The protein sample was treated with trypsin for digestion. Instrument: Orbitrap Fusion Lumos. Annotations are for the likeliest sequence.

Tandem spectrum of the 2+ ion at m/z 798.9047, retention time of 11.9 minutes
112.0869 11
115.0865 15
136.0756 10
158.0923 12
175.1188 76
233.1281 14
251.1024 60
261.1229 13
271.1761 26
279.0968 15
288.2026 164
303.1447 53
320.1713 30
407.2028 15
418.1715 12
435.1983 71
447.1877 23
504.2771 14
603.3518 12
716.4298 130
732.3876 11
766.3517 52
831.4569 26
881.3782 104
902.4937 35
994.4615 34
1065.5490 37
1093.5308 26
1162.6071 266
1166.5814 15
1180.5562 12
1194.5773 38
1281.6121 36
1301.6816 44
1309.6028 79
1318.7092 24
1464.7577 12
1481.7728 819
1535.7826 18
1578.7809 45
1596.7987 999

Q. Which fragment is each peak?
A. 175.1188 = y1 +R, 288.2026 = y2 +I, 504.2771 = y4 +SE, 716.4298 = y6 +LV, 831.4569 = y7 +D, 902.4937 = y8 +A, 1065.5490 = y9 +Y, 1162.6071 = y10 +P, 1318.7092 = y11 +R, 1481.7728 = y12 +Y, 279.0968 = b2 +DY, 435.1983 = b3 +R, 766.3517 = b6 +PYA, 881.3782 = b7 +D, 994.4615 = b8 +L, 1093.5308 = b9 +V, 1180.5562 = b10 +S, 1309.6028 = b11 +E, 158.0923 = y1-NH3, 271.1761 = y2-NH3, 1301.6816 = y11-NH3, 1464.7577 = y12-NH3, 732.3876 = y12-H2O++, 418.1715 = b3-NH3, 251.1024 = a2, 407.2028 = a3, 1281.6121 = a11, 1596.7987 = prec, 233.1281 = internal PY-CO, 261.1229 = internal PY, 320.1713 = internal YR, 447.1877 = internal PYAD, 112.0869 = immonium R-NH3, 136.0756 = immonium Y

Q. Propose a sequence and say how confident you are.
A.
* DYRPYADLVSEIR, 99%

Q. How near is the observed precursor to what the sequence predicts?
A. Theoretical m/z 798.9045; mass error +0.3 ppm.

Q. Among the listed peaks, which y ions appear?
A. y1, y2, y4, y6, y7, y8, y9, y10, y11 and y12.

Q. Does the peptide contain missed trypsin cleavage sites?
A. Missed sites: 0.